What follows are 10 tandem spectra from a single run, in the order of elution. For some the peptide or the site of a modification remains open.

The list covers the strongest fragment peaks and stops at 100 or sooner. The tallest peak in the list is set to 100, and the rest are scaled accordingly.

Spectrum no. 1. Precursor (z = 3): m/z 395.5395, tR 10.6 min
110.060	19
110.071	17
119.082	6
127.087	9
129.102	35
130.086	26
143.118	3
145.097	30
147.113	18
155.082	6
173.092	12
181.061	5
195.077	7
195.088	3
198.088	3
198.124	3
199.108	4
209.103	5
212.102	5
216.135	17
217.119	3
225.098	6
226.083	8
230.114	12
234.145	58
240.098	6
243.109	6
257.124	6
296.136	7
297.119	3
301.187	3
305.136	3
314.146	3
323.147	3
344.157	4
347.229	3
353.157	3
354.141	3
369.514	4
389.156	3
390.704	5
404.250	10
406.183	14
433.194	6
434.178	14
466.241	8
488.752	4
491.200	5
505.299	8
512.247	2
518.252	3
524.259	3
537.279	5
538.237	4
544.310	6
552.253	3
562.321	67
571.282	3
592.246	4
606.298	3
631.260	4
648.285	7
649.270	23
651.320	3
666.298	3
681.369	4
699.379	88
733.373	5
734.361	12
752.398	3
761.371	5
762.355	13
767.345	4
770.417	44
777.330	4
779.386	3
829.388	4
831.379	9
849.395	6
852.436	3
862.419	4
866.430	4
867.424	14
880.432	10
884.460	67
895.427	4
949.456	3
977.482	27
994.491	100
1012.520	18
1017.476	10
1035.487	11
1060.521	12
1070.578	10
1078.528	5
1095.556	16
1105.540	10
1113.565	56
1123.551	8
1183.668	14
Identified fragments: y1+ +K at 147.11 | y2+ +S at 234.15 | y3+ +I at 347.23 | y4+ +G at 404.25 | y5+ +T at 505.30 | y6+ +G at 562.32 | y7+ +H at 699.38 | y8+ +A at 770.42 | y9+ +N at 884.46 | y10+ +Q at 1012.52 | y11+ +T at 1113.57 | b2+ +AT at 173.09 | y1-H2O+ at 129.10 | y1-NH3+ at 130.09 | y2-H2O+ at 216.14 | y2-NH3+ at 217.12 | y6-H2O+ at 544.31 | y7-H2O+ at 681.37 | y11-H2O+ at 1095.56 | b2-H2O+ at 155.08 | a2+ at 145.10 | internal HG at 195.09 | internal AH at 209.10 | internal TQ-H2O at 212.10 | internal TQ at 230.11 | internal QN at 243.11 | internal HGT at 296.14 | internal QNA at 314.15 | internal NAH at 323.15 | internal TQN at 344.16 | internal HGTG at 353.16 | H immonium at 110.07
Likeliest peptide: ATQNAHGTGISK
Assignment confidence: 99%
Other possibilities: -
Chemical formula: C48H81N17O18
Share of listed intensity explained: 55%
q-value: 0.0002

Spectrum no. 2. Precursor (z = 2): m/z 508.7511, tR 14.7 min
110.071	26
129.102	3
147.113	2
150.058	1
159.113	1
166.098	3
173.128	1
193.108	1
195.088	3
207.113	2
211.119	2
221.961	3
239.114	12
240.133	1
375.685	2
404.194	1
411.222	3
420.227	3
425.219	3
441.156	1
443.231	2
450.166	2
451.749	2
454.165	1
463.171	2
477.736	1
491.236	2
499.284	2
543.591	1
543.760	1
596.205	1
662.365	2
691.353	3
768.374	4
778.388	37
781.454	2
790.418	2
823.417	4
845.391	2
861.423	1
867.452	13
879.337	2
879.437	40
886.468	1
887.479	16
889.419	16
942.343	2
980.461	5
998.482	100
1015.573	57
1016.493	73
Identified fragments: y1+ +M at 150.06 | y6+ at 691.35 | y7+ +S at 778.39 | y8+ +T at 879.44 | b2+ +HT at 239.11 | b7+ at 768.37 | y8-H2O+ at 861.42 | b7-H2O++ at 375.69 | b8-H2O++ at 425.22 | a2+ at 211.12 | prec+ at 1016.49 | H immonium at 110.07
Likeliest peptide: HTSGRQTVM
Assignment confidence: 99%
Other possibilities: -
Chemical formula: C40H69N15O14S
Share of listed intensity explained: 43%
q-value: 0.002

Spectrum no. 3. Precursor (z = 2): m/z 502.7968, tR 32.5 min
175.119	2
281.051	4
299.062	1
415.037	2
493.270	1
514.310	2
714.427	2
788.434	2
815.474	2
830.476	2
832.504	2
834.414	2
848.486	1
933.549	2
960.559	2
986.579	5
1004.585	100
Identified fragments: y1+ +R at 175.12 | y7+ at 832.50 | y8+ +T at 933.55 | b8+ at 830.48 | y4-NH3+ at 514.31 | y6-NH3+ at 714.43 | y7-NH3+ at 815.47 | prec+ at 1004.59
Likeliest peptide: ATTSLSLRR
Assignment confidence: 90%
Other possibilities: -
Chemical formula: C41H77N15O14
Share of listed intensity explained: 85%
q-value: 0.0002

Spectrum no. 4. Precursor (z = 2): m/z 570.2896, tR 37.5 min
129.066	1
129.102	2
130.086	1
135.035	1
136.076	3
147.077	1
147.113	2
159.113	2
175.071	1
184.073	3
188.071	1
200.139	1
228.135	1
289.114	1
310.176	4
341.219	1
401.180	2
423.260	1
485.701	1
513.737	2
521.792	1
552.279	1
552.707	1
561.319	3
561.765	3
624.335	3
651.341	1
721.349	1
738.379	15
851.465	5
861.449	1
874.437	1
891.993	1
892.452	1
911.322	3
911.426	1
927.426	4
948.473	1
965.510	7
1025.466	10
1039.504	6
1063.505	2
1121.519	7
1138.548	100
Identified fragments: y1+ +K at 147.11 | y2+ +Y at 310.18 | y3+ +I at 423.26 | y5+ +NS at 624.34 | y6+ +N at 738.38 | y7+ +L at 851.47 | y8+ +N at 965.51 | b2+ +SS at 175.07 | b3+ +N at 289.11 | y1-H2O+ at 129.10 | y1-NH3+ at 130.09 | y6-NH3+ at 721.35 | y8-NH3+ at 948.47 | a2+ at 147.08 | Y immonium at 136.08
Likeliest peptide: SSNLNNSIYK
Assignment confidence: 99%
Other possibilities: -
Chemical formula: C48H78N14O18
Share of listed intensity explained: 23%
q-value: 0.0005

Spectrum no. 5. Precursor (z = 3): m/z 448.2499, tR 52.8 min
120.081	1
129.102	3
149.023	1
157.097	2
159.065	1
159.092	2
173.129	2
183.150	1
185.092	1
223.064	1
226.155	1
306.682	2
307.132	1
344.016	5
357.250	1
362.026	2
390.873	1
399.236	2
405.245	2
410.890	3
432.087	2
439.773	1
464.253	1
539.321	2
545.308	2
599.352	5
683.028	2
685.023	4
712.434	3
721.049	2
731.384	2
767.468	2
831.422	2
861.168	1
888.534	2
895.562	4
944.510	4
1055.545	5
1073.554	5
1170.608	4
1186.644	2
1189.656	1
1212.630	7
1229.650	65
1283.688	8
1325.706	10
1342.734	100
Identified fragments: none made
Likeliest peptide: no confident match

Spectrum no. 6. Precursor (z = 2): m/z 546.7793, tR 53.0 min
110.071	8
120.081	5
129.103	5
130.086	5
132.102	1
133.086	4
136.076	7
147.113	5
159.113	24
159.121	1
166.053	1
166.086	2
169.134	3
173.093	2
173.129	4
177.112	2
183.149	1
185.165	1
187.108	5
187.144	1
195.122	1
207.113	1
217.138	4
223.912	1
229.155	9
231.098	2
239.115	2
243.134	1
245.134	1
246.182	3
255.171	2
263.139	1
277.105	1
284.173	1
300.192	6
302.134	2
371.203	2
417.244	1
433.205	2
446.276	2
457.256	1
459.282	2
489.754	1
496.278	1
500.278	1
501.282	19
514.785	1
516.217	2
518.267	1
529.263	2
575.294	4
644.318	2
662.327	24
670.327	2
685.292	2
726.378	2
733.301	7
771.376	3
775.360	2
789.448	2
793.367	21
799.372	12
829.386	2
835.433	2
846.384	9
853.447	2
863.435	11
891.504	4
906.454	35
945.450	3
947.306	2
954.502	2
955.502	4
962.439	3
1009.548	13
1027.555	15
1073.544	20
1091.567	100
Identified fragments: y1+ +K at 147.11 | y2+ +H at 284.17 | y3+ +S at 371.20 | y6+ +SGF at 662.33 | y7+ +M at 793.37 | y8+ +L at 906.45 | b2+ +SV at 187.11 | b3+ +L at 300.19 | b5+ +MS at 518.27 | y1-H2O+ at 129.10 | y1-NH3+ at 130.09 | y6-H2O+ at 644.32 | y7-H2O+ at 775.36 | a2+ at 159.11 | H immonium at 110.07 | F immonium at 120.08
Likeliest peptide: SVLMSGFSHK
Assignment confidence: 99%
Other possibilities: -
Chemical formula: C48H77N13O14S
Share of listed intensity explained: 32%
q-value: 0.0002

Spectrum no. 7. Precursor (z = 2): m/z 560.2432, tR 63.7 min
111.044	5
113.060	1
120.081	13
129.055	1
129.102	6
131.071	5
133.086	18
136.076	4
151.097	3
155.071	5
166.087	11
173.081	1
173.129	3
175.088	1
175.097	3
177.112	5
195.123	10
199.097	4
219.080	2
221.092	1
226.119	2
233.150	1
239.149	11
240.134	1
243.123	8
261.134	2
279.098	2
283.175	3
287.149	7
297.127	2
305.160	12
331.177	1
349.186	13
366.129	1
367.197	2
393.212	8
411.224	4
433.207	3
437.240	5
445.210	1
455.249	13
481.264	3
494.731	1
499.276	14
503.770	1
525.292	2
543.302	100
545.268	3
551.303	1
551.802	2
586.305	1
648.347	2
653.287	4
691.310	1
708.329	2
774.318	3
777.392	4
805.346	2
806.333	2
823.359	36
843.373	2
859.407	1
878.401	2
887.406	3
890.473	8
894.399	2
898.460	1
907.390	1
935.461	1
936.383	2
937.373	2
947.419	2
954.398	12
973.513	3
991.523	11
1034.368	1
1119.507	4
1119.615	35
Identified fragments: y1+ +F at 166.09 | y2+ +M at 297.13 | b5+ at 545.27 | b6+ +Y at 708.33 | b7+ +D at 823.36 | b8+ +M at 954.40 | b2-H2O+ at 239.15 | b2-NH3+ at 240.13 | b6-NH3+ at 691.31 | b7-H2O+ at 805.35 | b7-NH3+ at 806.33 | b8-H2O+ at 936.38 | b8-NH3+ at 937.37 | internal SYD at 366.13 | F immonium at 120.08 | Y immonium at 136.08
Likeliest peptide: KQSNSYDMF
Assignment confidence: 99%
Other possibilities: -
Chemical formula: C48H70N12O17S
Share of listed intensity explained: 22%
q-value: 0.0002

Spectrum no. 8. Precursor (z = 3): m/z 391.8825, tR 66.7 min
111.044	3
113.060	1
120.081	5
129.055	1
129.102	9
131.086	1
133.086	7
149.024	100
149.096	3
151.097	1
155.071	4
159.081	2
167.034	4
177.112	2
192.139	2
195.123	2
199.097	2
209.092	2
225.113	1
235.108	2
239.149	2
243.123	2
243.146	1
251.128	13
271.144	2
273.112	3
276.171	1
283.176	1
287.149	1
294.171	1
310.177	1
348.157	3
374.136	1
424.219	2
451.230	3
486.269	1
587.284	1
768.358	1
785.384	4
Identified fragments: y2+ +KY at 310.18 | y3+ +N at 424.22 | y6+ +DFV at 785.38 | y6-NH3+ at 768.36 | b2-H2O+ at 243.15 | b4-H2O+ at 486.27 | F immonium at 120.08
Likeliest peptide: IFKDFVNKY
Assignment confidence: 90%
Other possibilities: -
Chemical formula: C58H84N12O14
Share of listed intensity explained: 8%
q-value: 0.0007

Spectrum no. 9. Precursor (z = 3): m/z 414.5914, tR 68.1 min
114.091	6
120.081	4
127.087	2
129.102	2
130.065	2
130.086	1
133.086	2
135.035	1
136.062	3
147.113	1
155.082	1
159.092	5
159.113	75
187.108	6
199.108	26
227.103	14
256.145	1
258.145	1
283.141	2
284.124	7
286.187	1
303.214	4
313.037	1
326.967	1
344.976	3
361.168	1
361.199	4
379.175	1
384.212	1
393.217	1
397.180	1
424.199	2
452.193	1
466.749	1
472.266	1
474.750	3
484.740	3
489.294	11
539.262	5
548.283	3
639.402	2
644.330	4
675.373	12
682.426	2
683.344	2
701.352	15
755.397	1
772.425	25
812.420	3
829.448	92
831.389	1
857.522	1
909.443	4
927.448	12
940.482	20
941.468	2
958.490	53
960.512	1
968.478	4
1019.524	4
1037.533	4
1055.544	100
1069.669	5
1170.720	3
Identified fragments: y1+ +K at 147.11 | y9+ at 1069.67 | y10+ +T at 1170.72 | y1-H2O+ at 129.10 | y1-NH3+ at 130.09 | y2-NH3+ at 258.15 | b2-H2O+ at 155.08
Likeliest peptide: ATIRVLEAIQK
Assignment confidence: 85%
Other possibilities: -
Chemical formula: C55H100N16O16
Share of listed intensity explained: 3%
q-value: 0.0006
Looks chimeric with: SVPEGPWWRK, 3+, precursor 414.55. Ions: b2+ at 187.11 | y2+ at 303.21 | y3+ at 489.29 | y4+ at 675.37 | y5+ at 772.43 | y6+ at 829.45 | y7+ at 958.49 | y8+ at 1055.54

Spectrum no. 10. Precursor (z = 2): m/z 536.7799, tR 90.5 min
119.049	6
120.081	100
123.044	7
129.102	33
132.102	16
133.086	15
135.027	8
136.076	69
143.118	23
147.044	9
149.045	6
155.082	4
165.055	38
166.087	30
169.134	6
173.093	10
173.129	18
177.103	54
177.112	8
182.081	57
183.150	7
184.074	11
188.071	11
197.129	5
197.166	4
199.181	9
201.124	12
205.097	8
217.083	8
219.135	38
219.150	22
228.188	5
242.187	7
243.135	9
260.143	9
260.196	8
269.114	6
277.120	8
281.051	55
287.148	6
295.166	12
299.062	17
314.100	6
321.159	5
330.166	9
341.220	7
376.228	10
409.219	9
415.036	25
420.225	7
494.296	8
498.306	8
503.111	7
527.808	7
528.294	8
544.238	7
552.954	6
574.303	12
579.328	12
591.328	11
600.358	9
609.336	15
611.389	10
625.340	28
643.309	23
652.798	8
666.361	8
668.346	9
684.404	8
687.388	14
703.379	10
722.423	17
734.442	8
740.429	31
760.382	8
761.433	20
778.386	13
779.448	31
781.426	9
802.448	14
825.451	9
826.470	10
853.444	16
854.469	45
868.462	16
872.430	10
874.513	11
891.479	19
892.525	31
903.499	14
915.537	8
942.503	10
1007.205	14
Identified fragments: y1+ +Y at 182.08 | y2+ +L at 295.17 | y4+ +KA at 494.30 | y5+ +M at 625.34 | y7+ +GV at 781.43 | y8+ +S at 868.46 | b2+ +GF at 205.10 | b8+ at 778.39 | b9+ +L at 891.48 | b8-H2O+ at 760.38 | a2+ at 177.10 | F immonium at 120.08 | Y immonium at 136.08
Likeliest peptide: GFSGVMKALY
Assignment confidence: 99%
Other possibilities: -
Chemical formula: C50H77N11O13S
Share of listed intensity explained: 27%
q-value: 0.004

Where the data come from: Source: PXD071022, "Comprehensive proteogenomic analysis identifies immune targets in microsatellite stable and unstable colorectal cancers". Source species: Homo sapiens. Experimental condition: material: primary tumor tissue (colon); clinical group: gastrointestinal stromal tumor; extract: HLA class I peptides (W6/32 immunoprecipitation). These are peptides measured without any protease digest. The instrument used was Orbitrap Ascend.